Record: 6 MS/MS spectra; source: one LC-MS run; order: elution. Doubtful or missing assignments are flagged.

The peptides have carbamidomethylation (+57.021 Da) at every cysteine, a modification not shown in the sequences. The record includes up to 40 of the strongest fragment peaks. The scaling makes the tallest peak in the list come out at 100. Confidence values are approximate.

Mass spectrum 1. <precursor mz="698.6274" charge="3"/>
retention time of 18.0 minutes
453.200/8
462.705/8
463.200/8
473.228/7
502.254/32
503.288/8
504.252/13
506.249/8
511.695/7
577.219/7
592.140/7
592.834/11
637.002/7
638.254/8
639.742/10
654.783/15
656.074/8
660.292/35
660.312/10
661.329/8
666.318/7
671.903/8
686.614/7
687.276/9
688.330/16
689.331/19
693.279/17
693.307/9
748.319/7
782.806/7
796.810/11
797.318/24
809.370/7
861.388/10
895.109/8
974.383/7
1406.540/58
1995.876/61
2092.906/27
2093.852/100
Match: RGHTASES[+79.9663]DEQQWPEEK
Probability correct: 50%
Close rivals: RGHTAS[+79.9663]ESDEQQWPEEK 30%; RGHT[+79.9663]ASESDEQQWPEEK 5%
The doubt is over which residue is modified.
Organism: Homo sapiens | Precursor neutral mass: 2092.860 Da
Annotated peaks (top candidate): 502.254 (y4), 506.249 (b5-NH3), 639.742 (b11²⁺), 654.783 (b12-H3PO4²⁺), 688.330 (y5), 796.810 (b13²⁺), 974.383 (b16²⁺), 1406.540 (b12), 2093.852 (precursor)

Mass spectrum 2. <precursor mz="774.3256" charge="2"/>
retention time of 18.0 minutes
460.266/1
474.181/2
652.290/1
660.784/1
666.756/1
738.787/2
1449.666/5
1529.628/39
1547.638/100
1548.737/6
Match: EDQTEY[+79.9663]LEERR
Probability correct: 90%
Chemical formula: C60H95N18O28P | Bonds covered: 3 of 10 | Precursor neutral mass: 1546.637 Da
Annotated peaks: 460.266 (y3), 474.181 (b4), 652.290 (y9²⁺), 1547.638 (precursor)

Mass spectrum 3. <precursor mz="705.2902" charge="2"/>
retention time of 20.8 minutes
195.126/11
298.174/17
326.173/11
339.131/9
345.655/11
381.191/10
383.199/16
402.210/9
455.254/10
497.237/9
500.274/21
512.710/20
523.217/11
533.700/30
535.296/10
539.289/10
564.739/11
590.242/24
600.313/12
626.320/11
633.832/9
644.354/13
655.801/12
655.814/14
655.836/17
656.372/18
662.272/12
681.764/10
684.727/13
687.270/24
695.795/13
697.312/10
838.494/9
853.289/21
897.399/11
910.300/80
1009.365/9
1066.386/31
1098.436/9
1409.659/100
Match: ETIGVGSY[+79.9663]SECK
Probability correct: 98%
Chemical formula: C55H89N14O25PS | Bonds covered: 6 of 11 | Organism: Homo sapiens | Precursor neutral mass: 1408.566 Da
Annotated peaks: 326.173 (b3-H2O), 383.199 (b4-H2O), 500.274 (b5), 523.217 (y4), 533.700 (y9²⁺), 539.289 (b6-H2O), 590.242 (y10²⁺), 626.320 (b7-H2O), 853.289 (y6), 910.300 (y7), 1009.365 (y8), 1066.386 (y9)

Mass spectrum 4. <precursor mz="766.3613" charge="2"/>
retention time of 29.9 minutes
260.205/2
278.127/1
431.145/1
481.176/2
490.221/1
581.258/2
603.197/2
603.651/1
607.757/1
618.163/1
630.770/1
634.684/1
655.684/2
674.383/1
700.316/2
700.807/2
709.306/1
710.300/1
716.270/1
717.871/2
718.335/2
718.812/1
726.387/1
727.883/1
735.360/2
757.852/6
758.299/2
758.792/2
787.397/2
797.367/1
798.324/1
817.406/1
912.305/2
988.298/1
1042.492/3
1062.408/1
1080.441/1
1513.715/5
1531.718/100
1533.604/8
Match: RTTY[+79.9663]LVLDEADR
Probability correct: 85%
Chemical formula: C62H103N18O25P | Bonds covered: 3 of 11 | Organism: Homo sapiens | Precursor neutral mass: 1530.708 Da
Annotated peaks: 490.221 (y4), 700.316 (y6-H2O), 718.335 (y6), 757.852 (precursor-NH3²⁺), 797.367 (b6-NH3), 817.406 (y7), 1042.492 (b8), 1531.718 (precursor)

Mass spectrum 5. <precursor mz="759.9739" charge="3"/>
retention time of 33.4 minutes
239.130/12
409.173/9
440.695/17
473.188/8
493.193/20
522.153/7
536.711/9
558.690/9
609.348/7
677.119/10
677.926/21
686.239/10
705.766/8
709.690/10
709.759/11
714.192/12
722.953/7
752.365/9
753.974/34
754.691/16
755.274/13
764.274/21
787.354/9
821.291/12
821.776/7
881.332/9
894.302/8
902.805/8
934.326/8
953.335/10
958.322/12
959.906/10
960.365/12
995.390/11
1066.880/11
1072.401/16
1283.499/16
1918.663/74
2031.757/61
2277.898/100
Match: FVINYDY[+79.9663]PNSSEDY[+79.9663]VHR
Probability correct: 98%
Chemical formula: C96H134N24O37P2 | Bonds covered: 8 of 16 | Organism: Homo sapiens | Precursor neutral mass: 2276.900 Da
Annotated peaks: 493.193 (y7²⁺), 536.711 (y8²⁺), 677.926 (y15³⁺), 752.365 (b6), 753.974 (precursor-H2O³⁺), 821.291 (y12²⁺), 881.332 (y6-NH3), 894.302 (y13-NH3²⁺), 902.805 (y13²⁺), 995.390 (b7), 1072.401 (y8), 1283.499 (y10), 1918.663 (y14), 2031.757 (y15), 2277.898 (precursor)

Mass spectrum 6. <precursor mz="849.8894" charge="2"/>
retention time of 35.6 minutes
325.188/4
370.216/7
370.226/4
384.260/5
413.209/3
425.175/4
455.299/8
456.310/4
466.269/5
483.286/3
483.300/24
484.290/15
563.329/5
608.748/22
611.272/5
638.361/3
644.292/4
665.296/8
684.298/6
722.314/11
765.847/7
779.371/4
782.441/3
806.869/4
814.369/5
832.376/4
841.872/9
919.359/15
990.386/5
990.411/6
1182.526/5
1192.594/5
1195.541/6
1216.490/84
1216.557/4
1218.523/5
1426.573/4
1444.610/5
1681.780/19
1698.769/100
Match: AALNLPEAASY[+79.9663]DEVR
Probability correct: 85%
Chemical formula: C70H112N19O28P | Bonds covered: 6 of 14 | Organism: Homo sapiens | Precursor neutral mass: 1697.764 Da
Annotated peaks: 325.188 (int. NLP), 455.299 (a5), 466.269 (b5-NH3), 483.286 (b5), 563.329 (b6-NH3), 608.748 (y10²⁺), 665.296 (y11²⁺), 722.314 (y12²⁺), 814.369 (y14²⁺), 919.359 (y7), 990.386 (y8), 1216.490 (y10), 1426.573 (y12-NH3), 1698.769 (precursor)

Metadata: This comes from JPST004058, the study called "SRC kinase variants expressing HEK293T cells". organism=Homo sapiens. The sample: strain: HEK293T; material: cell lysate; extract: TiO2 phosphopeptide enrichment. The proteins were cleaved with trypsin.